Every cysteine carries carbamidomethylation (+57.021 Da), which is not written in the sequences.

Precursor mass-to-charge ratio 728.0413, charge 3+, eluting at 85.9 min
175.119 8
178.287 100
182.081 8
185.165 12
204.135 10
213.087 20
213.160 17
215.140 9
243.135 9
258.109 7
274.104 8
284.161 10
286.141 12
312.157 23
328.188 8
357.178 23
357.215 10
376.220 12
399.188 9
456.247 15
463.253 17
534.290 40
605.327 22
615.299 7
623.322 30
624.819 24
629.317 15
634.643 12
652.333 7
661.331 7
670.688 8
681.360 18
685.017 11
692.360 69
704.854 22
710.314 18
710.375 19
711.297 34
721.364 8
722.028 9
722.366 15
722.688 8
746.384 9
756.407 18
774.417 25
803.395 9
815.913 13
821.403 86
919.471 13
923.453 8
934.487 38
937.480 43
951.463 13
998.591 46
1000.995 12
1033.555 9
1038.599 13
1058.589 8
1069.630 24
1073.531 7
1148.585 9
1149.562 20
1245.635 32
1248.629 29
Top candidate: W[+3.9949]LAQGTIYPDVIESAASATGK
Confidence: highly likely
Theoretical neutral mass: 2181.0954 Da | Precursor error: +3.1 ppm | Bond coverage: 13 of 20 | Taxon: Escherichia coli | Measured neutral mass: 2181.102 Da
Peak assignments:
internal-VI-CO: 185.165
y2: 204.135
internal-PD: 213.087
internal-VI: 213.160
internal-TI: 215.140
internal-IE: 243.135
internal-PDV: 312.157
internal-DVI: 328.188
y4: 376.220
y5: 463.253
y6: 534.290
y7: 605.327
y13++: 623.322
b6: 661.331
y8: 692.360
y14++: 704.854
p-NH3+++: 722.366
b7-H2O: 756.407
b7: 774.417
y9-H2O: 803.395
y9: 821.403
b8-H2O: 919.471
y10: 934.487
b8: 937.480
y11: 1033.555
y12: 1148.585
b10: 1149.562
y13: 1245.635
b11: 1248.629

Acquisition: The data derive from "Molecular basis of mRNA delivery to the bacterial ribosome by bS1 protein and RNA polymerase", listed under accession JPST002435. Taxon: Escherichia coli. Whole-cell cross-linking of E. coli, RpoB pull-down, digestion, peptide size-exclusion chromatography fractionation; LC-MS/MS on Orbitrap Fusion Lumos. Proteolytic enzyme: trypsin. These are HCD spectra acquired on Orbitrap Fusion Lumos.